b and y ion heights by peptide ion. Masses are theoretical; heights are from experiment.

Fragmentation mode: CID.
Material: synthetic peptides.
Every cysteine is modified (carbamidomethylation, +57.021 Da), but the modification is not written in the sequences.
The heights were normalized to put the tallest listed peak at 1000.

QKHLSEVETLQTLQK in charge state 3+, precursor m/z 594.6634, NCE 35
1) 245.155 (1) [y4^2]
2) 254.156 (1) [b4^2]
3) 257.161 (19) [b2]
4) 275.171 (39) [y2]
5) 297.672 (1) [b5^2]
6) 309.184 (8) [y5^2]
7) 362.193 (8) [b6^2]
8) 365.727 (30) [y6^2]
9) 388.255 (64) [y3]
10) 394.220 (33) [b3]
11) 411.727 (77) [b7^2]
12) 416.250 (53) [y7^2]
13) 476.248 (163) [b8^2]
14) 480.772 (38) [y8^2]
15) 489.303 (220) [y4]
16) 507.304 (19) [b4]
17) 526.772 (122) [b9^2]
18) 530.306 (42) [y9^2]
19) 583.314 (1000) [b10^2]
20) 594.827 (2) [y10^2]
21) 617.362 (373) [y5]
22) 638.343 (65) [y11^2]
23) 647.344 (129) [b11^2]
24) 694.885 (8) [y12^2]
25) 697.867 (47) [b12^2]
26) 723.378 (28) [b6]
27) 730.446 (165) [y6]
28) 754.409 (144) [b13^2]
29) 763.415 (112) [y13^2]
30) 818.439 (294) [b14^2]
31) 822.447 (25) [b7]
32) 827.462 (9) [y14^2]
33) 831.493 (259) [y7]
34) 951.489 (19) [b8]
35) 960.536 (121) [y8]
36) 1052.537 (6) [b9]
37) 1059.604 (17) [y9]
38) 1165.621 (4) [b10]
39) 1188.647 (3) [y10]
40) 1275.679 (1) [y11]
41) 1293.680 (1) [b11]
42) 1394.727 (1) [b12]

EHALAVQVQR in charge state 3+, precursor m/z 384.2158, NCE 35
1) 134.058 (1) [b2^2]
2) 152.092 (3) [y2^2]
3) 175.119 (48) [y1]
4) 201.627 (84) [y3^2]
5) 226.119 (2) [b4^2]
6) 261.637 (42) [b5^2]
7) 265.656 (291) [y4^2]
8) 267.109 (11) [b2]
9) 303.178 (265) [y2]
10) 311.171 (358) [b6^2]
11) 315.190 (80) [y5^2]
12) 338.146 (3) [b3]
13) 350.709 (12) [y6^2]
14) 375.201 (1000) [b7^2]
15) 402.246 (888) [y3]
16) 407.251 (4) [y7^2]
17) 442.769 (6) [y8^2]
18) 451.230 (19) [b4]
19) 488.764 (45) [b9^2]
20) 511.299 (9) [y9^2]
21) 522.267 (278) [b5]
22) 530.305 (442) [y4]
23) 621.336 (277) [b6]
24) 629.373 (6) [y5]
25) 749.394 (84) [b7]
26) 848.462 (2) [b8]

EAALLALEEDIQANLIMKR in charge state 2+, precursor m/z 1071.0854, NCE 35
1) 303.214 (14) [y2]
2) 385.208 (72) [b4]
3) 434.254 (291) [y3]
4) 498.292 (144) [b5]
5) 547.338 (187) [y4]
6) 569.329 (267) [b6]
7) 601.340 (60) [y10^2]
8) 660.423 (138) [y5]
9) 682.413 (184) [b7]
10) 730.382 (79) [y12^2]
11) 774.465 (409) [y6]
12) 786.924 (150) [y13^2]
13) 811.456 (218) [b8]
14) 822.443 (335) [y14^2]
15) 845.503 (680) [y7]
16) 878.985 (169) [y15^2]
17) 935.527 (395) [y16^2]
18) 940.499 (338) [b9]
19) 971.046 (205) [y17^2]
20) 973.561 (873) [y8]
21) 1006.564 (901) [y18^2]
22) 1055.526 (289) [b10]
23) 1086.645 (917) [y9]
24) 1168.610 (188) [b11]
25) 1201.672 (630) [y10]
26) 1296.668 (123) [b12]
27) 1330.715 (838) [y11]
28) 1367.705 (87) [b13]
29) 1459.757 (1000) [y12]
30) 1481.748 (75) [b14]
31) 1572.841 (663) [y13]
32) 1594.832 (113) [b15]
33) 1643.879 (486) [y14]
34) 1707.916 (57) [b16]
35) 1756.963 (166) [y15]
36) 1838.957 (21) [b17]
37) 1941.084 (7) [y17]
38) 1967.052 (56) [b18]

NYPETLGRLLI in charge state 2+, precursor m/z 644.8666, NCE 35
1) 245.186 (34) [y2]
2) 278.114 (101) [b2]
3) 286.200 (1) [y5^2]
4) 358.270 (20) [y3]
5) 375.166 (13) [b3]
6) 393.266 (2) [y7^2]
7) 457.787 (11) [y8^2]
8) 466.235 (52) [b8^2]
9) 504.209 (18) [b4]
10) 506.314 (1000) [y9^2]
11) 514.371 (122) [y4]
12) 522.777 (291) [b9^2]
13) 571.393 (202) [y5]
14) 579.319 (730) [b10^2]
15) 587.845 (89) [y10^2]
16) 605.257 (19) [b5]
17) 684.477 (34) [y6]
18) 718.341 (66) [b6]
19) 775.362 (12) [b7]
20) 785.524 (50) [y7]
21) 914.567 (22) [y8]
22) 931.463 (79) [b8]
23) 1011.620 (443) [y9]
24) 1044.547 (153) [b9]
25) 1157.631 (20) [b10]
26) 1174.683 (1) [y10]

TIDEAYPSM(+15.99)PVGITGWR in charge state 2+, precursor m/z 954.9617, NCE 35
1) 330.166 (18) [b3]
2) 361.198 (5) [y2]
3) 418.220 (26) [y3]
4) 443.251 (18) [y8^2]
5) 459.209 (14) [b4]
6) 516.768 (13) [y9^2]
7) 519.267 (129) [y4]
8) 530.246 (44) [b5]
9) 560.284 (44) [y10^2]
10) 608.811 (32) [y11^2]
11) 632.352 (34) [y5]
12) 689.373 (148) [y6]
13) 690.342 (125) [y12^2]
14) 693.309 (131) [b6]
15) 788.441 (47) [y7]
16) 790.362 (90) [b7]
17) 790.382 (90) [y14^2]
18) 847.896 (61) [y15^2]
19) 877.394 (49) [b8]
20) 885.494 (323) [y8]
21) 904.438 (38) [y16^2]
22) 1024.429 (138) [b9]
23) 1032.530 (30) [y9]
24) 1119.562 (57) [y10]
25) 1121.482 (28) [b10]
26) 1216.614 (1000) [y11]
27) 1220.550 (77) [b11]
28) 1277.572 (52) [b12]
29) 1379.678 (132) [y12]
30) 1390.656 (74) [b13]
31) 1450.715 (29) [y13]
32) 1491.704 (19) [b14]
33) 1579.757 (4) [y14]
34) 1694.784 (3) [y15]
35) 1734.804 (35) [b16]

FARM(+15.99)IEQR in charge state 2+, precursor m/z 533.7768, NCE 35
1) 175.119 (55) [y1]
2) 219.113 (12) [b2]
3) 303.178 (1000) [y2]
4) 318.170 (3) [b5^2]
5) 346.673 (8) [y5^2]
6) 375.214 (58) [b3]
7) 382.692 (7) [b6^2]
8) 424.724 (27) [y6^2]
9) 432.220 (34) [y3]
10) 446.721 (9) [b7^2]
11) 460.243 (41) [y7^2]
12) 522.249 (21) [b4]
13) 545.304 (34) [y4]
14) 635.333 (29) [b5]
15) 692.340 (49) [y5]
16) 764.376 (871) [b6]
17) 848.441 (2) [y6]
18) 892.435 (89) [b7]
19) 919.478 (1) [y7]